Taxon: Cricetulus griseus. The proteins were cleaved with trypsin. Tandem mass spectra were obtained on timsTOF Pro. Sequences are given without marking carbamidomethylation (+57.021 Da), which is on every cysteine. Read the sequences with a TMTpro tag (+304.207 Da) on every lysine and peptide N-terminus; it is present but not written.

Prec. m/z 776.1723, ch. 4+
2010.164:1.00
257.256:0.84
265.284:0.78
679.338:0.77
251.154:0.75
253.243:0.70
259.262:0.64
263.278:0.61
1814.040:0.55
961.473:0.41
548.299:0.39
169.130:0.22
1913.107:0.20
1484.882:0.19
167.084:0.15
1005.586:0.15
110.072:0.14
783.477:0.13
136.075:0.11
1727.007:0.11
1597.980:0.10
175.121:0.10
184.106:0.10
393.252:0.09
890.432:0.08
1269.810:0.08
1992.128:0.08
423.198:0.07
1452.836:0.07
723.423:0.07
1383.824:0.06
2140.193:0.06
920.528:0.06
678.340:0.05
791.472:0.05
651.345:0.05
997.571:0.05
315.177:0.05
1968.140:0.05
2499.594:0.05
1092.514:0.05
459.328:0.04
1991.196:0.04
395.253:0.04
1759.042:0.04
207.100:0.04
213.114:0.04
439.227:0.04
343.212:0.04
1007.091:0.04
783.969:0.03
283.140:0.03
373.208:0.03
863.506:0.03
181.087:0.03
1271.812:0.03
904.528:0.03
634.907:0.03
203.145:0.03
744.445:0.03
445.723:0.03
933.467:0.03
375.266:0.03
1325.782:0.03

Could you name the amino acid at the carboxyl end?
Residue: arginine (R).

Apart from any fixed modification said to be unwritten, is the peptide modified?
No reportable modification.

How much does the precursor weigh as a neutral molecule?
It comes to 3100.660 Da, via (m/z − 1.00728) × 4.

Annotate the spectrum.
2010.164: y15 | 679.338: b3 | 1814.040: y13 | 961.473: b6 | 548.299: b2 | 1913.107: y14 | 1484.882: y10 | 1005.586: y15(2+) | 110.072: immonium H | 1727.007: y12 | 1597.980: y11 | 175.121: y1 | 890.432: b5 | 723.423: y6 | 1383.824: y9 | 651.345: a3 | 1092.514: b7 | 283.140: int PNA | 634.907: y8(2+)

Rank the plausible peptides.
QDMPNAMPVSELTDKLGLQHLR (prob. 0.99)

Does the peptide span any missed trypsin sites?
1 altogether: after K15.

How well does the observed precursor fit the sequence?
Theory gives m/z 776.1737; the error is then -1.9 ppm.

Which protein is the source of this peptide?
ADP-ribosylation factor (Arf5, A0A8C2NC96), residues 128 to 149 (shared; other genes: 1).